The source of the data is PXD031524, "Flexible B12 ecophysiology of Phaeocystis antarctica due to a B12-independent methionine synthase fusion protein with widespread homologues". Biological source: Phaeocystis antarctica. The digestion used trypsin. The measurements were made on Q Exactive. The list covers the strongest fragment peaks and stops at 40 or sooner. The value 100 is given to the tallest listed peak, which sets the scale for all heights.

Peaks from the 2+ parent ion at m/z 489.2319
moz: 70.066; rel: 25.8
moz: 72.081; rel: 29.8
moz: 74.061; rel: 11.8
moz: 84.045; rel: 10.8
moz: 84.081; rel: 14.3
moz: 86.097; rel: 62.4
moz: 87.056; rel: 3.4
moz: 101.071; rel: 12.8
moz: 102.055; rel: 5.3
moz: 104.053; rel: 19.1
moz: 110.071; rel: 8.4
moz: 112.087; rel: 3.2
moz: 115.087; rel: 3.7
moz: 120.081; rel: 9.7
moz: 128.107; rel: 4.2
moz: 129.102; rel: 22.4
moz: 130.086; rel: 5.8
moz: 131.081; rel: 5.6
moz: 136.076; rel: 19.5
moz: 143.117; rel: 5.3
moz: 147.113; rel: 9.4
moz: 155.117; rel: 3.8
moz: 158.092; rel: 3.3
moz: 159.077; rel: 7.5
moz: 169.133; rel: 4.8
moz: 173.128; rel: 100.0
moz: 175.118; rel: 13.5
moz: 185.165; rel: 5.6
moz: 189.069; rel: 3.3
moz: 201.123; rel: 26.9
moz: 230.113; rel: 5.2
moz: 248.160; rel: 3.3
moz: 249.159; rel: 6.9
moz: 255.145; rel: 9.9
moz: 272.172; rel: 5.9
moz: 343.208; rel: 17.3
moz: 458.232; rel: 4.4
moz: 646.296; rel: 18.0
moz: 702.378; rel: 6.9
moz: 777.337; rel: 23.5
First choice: TVMGMDAPR
Probability: 99%
Competing matches: nothing close
Formula: C39H68N12O13S2 | Matched intensity: 56% | Bond coverage: 6 of 8 | Observed mass: 976.449 Da | Order not fixed by the main ion series: T1-V2, G4-M5
Peak identities:
moz: 70.066; rel: 25.8; id: imm(P)
moz: 72.081; rel: 29.8; id: imm(V)
moz: 74.061; rel: 11.8; id: a1
moz: 84.045; rel: 10.8; id: none
moz: 84.081; rel: 14.3; id: none
moz: 86.097; rel: 62.4; id: none
moz: 87.056; rel: 3.4; id: none
moz: 101.071; rel: 12.8; id: none
moz: 102.055; rel: 5.3; id: none
moz: 104.053; rel: 19.1; id: imm(M)
moz: 110.071; rel: 8.4; id: none
moz: 112.087; rel: 3.2; id: imm(R-NH3)
moz: 115.087; rel: 3.7; id: none
moz: 120.081; rel: 9.7; id: none
moz: 128.107; rel: 4.2; id: none
moz: 129.102; rel: 22.4; id: none
moz: 130.086; rel: 5.8; id: none
moz: 131.081; rel: 5.6; id: none
moz: 136.076; rel: 19.5; id: none
moz: 143.117; rel: 5.3; id: none
moz: 147.113; rel: 9.4; id: none
moz: 155.117; rel: 3.8; id: none
moz: 158.092; rel: 3.3; id: y1-NH3
moz: 159.077; rel: 7.5; id: none
moz: 169.133; rel: 4.8; id: none
moz: 173.128; rel: 100.0; id: a2
moz: 175.118; rel: 13.5; id: y1
moz: 185.165; rel: 5.6; id: none
moz: 189.069; rel: 3.3; id: int(MG)
moz: 201.123; rel: 26.9; id: b2
moz: 230.113; rel: 5.2; id: none
moz: 248.160; rel: 3.3; id: none
moz: 249.159; rel: 6.9; id: none
moz: 255.145; rel: 9.9; id: y2-NH3
moz: 272.172; rel: 5.9; id: y2
moz: 343.208; rel: 17.3; id: y3
moz: 458.232; rel: 4.4; id: y4
moz: 646.296; rel: 18.0; id: y6
moz: 702.378; rel: 6.9; id: none
moz: 777.337; rel: 23.5; id: y7